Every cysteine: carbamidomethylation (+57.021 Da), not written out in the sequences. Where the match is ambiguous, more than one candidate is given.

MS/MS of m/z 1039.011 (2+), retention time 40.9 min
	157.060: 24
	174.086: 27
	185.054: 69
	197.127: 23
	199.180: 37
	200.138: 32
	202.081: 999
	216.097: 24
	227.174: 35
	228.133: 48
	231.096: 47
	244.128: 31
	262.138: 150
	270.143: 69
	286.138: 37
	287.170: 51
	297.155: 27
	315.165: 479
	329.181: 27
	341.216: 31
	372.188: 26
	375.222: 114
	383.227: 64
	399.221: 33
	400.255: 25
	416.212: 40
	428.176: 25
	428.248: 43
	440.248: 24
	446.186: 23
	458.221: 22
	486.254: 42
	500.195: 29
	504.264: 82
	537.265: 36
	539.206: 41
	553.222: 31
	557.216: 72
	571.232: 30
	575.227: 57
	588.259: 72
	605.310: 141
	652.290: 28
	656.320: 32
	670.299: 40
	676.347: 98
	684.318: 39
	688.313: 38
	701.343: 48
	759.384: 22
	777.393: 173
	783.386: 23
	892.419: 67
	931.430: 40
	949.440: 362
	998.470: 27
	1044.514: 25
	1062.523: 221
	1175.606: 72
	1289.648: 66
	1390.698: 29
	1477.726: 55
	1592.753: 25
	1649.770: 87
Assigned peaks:
- a2, 174.086
- b2-NH3, 185.054
- internal LL-CO, 199.180
- internal NL-CO, 200.138
- b2, 202.081
- internal TN, 216.097
- internal LL, 227.174
- internal NL, 228.133
- internal TE, 231.096
- y2-H2O, 244.128
- y2, 262.138
- internal LGD, 286.138
- a3, 287.170
- b3-H2O, 297.155
- b3, 315.165
- internal TNL, 329.181
- internal NLL, 341.216
- y3, 375.222
- internal LLGD, 399.221
- a4, 400.255
- internal STNL, 416.212
- b4, 428.248
- y4-H2O, 486.254
- y4, 504.264
- y5, 605.310
- b7-NH3, 670.299
- y6, 676.347
- y7-H2O, 759.384
- y7, 777.393
- y8, 892.419
- y9-H2O, 931.430
- y9, 949.440
- b10-NH3, 998.470
- y10-H2O, 1044.514
- y10, 1062.523
- y11, 1175.606
- y12, 1289.648
- y13, 1390.698
- y14, 1477.726
- y15, 1592.753
- y16, 1649.770
Candidates: {"SNLLGDSTNLLGDTATEIDK": "99%"}
Species: Flavobacterium johnsoniae
Measured neutral mass: 2076.007 Da
Order taken from the database: S1-N2, D19-K20

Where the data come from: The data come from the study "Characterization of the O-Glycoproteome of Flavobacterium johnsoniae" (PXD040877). Material from Flavobacterium johnsoniae UW101 was analysed. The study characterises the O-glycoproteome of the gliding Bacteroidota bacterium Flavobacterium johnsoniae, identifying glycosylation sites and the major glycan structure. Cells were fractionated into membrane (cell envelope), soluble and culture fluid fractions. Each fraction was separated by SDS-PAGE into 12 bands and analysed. Conditions of this sample: strain: UW101; material: soluble fraction; extract: SDS-PAGE gel bands, trypsin digest. The digestion used trypsin. The data come from Orbitrap Fusion Lumos.